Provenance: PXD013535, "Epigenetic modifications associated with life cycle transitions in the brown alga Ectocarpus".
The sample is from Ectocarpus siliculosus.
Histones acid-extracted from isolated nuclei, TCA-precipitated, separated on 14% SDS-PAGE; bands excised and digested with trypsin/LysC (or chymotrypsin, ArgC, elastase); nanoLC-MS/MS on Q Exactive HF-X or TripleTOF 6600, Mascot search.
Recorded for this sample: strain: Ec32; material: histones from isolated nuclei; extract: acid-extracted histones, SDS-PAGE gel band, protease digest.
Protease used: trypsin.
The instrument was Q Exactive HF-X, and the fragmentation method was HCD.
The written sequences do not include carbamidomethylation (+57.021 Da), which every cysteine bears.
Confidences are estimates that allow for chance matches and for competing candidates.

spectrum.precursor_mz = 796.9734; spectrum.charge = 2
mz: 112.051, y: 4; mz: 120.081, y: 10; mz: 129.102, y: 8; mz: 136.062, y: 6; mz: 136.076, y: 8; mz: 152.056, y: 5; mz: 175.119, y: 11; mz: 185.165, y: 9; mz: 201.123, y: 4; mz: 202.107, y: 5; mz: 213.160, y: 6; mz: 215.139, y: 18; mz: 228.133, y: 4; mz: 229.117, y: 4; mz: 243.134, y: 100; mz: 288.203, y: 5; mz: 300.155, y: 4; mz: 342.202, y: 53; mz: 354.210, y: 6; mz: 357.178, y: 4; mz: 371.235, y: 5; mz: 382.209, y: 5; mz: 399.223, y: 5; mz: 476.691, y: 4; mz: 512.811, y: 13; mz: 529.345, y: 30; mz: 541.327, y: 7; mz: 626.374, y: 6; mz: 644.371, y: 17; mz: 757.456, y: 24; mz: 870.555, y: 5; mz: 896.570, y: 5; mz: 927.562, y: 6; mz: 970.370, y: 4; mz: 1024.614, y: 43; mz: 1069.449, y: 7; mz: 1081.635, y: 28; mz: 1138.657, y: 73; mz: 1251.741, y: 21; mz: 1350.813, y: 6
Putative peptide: LEVLGGPGLIDGAILR
ID confidence: 99%
Next best: none
PTMs: none | Calculated monoisotopic mass: 1591.9297 Da | Precursor error: +1.6 ppm | Share of listed intensity explained: 85% | Cleavages seen: 11 of 15 | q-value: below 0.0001 | Source protein: Protoporphyrinogen oxidase (PPX, D7FU83) | Observed mass: 1591.932 Da | Order not shown by the fragments: L1-E2, G8-L9, G12-I14
Labelled peaks: y1 = 175.119, internal VL-28 = 185.165, internal EV-28 = 201.123, internal VL = 213.160, a2 = 215.139, internal LGG = 228.133, internal EV = 229.117, b2 = 243.134, y2 = 288.203, b3 = 342.202, internal IDGA = 357.178, internal EVLG = 399.223, y10^2+ = 512.811, y5 = 529.345, y11^2+ = 541.327, y13^2+ = 626.374, y6 = 644.371, y7 = 757.456, y9 = 927.562, y10 = 1024.614, y11 = 1081.635, y12 = 1138.657, y13 = 1251.741, y14 = 1350.813